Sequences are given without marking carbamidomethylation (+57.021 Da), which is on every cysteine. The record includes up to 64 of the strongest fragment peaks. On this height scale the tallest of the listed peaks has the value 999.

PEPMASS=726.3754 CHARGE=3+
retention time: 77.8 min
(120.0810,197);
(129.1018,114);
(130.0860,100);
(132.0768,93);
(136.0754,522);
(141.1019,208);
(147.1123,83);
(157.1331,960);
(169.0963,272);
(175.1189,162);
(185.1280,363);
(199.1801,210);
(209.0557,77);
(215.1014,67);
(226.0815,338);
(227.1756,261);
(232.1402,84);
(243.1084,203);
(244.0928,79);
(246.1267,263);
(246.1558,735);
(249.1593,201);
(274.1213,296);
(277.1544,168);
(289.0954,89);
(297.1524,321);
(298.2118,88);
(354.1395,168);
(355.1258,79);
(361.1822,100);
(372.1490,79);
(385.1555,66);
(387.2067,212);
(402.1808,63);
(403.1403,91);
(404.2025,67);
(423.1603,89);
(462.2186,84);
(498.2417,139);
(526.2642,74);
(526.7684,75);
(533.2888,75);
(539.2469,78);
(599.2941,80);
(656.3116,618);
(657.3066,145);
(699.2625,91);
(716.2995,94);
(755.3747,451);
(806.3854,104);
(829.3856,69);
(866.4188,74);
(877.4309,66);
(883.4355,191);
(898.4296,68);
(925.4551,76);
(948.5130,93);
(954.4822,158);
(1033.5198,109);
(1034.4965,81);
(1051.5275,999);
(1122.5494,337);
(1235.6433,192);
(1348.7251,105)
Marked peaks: 175.1189 y1+; 246.1558 y2+; 361.1822 y3+; 498.2417 y4+; 599.2941 y5+; 656.3116 y6+; 755.3747 y7+; 883.4355 y8+; 954.4822 y9+; 1051.5275 y10+; 526.2642 y10++; 1122.5494 y11+; 1235.6433 y12+; 1348.7251 y13+; 185.1280 b2+; 716.2995 b6+; 829.3856 b7+; 866.4188 y8-NH3+; 1033.5198 y10-H2O+; 1034.4965 y10-NH3+; 539.2469 b5-NH3+; 925.4551 b8-NH3+; 157.1331 a2+; 141.1019 int. AP-CO; 169.0963 int. AP; 199.1801 int. II-CO; 226.0815 int. EN-H2O; 227.1756 int. II; 243.1084 int. NQ; 244.0928 int. EN; 246.1267 int. CI-CO; 274.1213 int. CI; 289.0954 int. QC; 297.1524 int. PAQ; 298.2118 int. ILA; 354.1395 int. THD; 372.1490 int. ENQ; 387.2067 int. CII; 402.1808 int. QCI; 403.1403 int. NQC; 526.7684 y10++ isotope
Proposed peptides:
- AIENQCIILAPAQVGTHDAR	confident, 99%
PTMs: only the fixed ones
Chemical formula: C92H153N29O30S
Explained intensity: 78%
Bonds covered: 15 of 19
Measured neutral mass: 2176.104 Da

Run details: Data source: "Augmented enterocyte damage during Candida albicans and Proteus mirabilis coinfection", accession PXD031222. Species in the dataset: Candida albicans and Proteus mirabilis HI4320. Sample details: strain: HI4320; medium: KBM cell culture medium; treatment: none (unconditioned medium); time: 5 h. The digesting enzyme was trypsin. Instrument = Q Exactive HF.